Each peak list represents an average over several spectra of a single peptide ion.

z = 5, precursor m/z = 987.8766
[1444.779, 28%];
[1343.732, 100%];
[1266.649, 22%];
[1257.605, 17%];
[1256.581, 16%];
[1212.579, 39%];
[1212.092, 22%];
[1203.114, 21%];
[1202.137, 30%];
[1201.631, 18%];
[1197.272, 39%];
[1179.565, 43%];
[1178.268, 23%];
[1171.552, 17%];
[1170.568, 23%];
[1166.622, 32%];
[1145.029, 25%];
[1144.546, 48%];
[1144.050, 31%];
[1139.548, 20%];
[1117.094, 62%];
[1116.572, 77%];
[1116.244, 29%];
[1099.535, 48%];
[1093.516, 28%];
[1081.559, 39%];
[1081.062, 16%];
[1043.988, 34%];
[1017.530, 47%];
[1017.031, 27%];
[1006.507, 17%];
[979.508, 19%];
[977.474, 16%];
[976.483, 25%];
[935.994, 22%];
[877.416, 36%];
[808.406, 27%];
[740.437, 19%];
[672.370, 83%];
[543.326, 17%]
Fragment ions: 877.416 -> y8, 976.483 -> y9 +V, 1139.548 -> y10 +Y, 1099.535 -> y19 2+, 1256.581 -> b12, 1212.579 -> b23 2+, 977.474 -> y9 isotope, 1257.605 -> b12 isotope
Sequences that fit:
* DVSNGENKPLSDLPFHTAN[Deamidated]GTLDWKPLALEDWSFYVSGHYTGQK - 40%
* DVSN[Deamidated]GENKPLSDLPFHTANGTLDWKPLALEDWSFYVSGHYTGQK - 15%
* none of these - 45%
Same sequence; the site is what is uncertain.

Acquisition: Organism of origin: Escherichia coli. Fragment ions were generated by HCD.